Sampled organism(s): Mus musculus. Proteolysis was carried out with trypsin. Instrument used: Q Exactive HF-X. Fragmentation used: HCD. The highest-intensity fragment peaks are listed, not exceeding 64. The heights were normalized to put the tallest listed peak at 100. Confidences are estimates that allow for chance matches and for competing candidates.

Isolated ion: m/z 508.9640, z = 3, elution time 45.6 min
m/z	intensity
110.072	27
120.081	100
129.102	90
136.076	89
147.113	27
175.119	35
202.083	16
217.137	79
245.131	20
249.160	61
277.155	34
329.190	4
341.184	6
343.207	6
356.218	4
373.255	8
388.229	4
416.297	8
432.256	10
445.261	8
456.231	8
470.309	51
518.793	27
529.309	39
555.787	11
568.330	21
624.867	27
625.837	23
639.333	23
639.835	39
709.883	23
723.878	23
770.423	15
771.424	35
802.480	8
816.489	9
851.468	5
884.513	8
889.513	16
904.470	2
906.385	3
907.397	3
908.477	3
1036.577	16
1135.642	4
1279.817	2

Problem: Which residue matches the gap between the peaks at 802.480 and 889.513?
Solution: A difference of 87.033 is observed; it matches serine (S), residue mass 87.032.

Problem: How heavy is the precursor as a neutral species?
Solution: Take the m/z, subtract 1.00728, multiply what remains by 3, and you get 1523.870 Da.

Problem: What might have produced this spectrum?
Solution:
1) LYLVFSKEELRK 0.99

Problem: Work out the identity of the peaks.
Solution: Imm-F = 120.08; y1-H2O = 129.10; Imm-Y = 136.08; y1 = 147.11; a2 = 249.16; b2 = 277.16; y3 = 416.30; y7 2+ = 445.26; y8 2+ = 518.79; y9 2+ = 568.33; y10 2+ = 624.87; y6 = 802.48; y7 = 889.51; y8 = 1036.58; y9 = 1135.64

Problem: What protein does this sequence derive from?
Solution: Nuclear pore complex protein Nup107 (Nup107, Q8BH74), residues 889 to 900.

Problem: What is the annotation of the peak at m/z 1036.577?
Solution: The identity of the m/z 1036.577 peak is y8: the last 8 residues (FSKEELRK), charge 1+.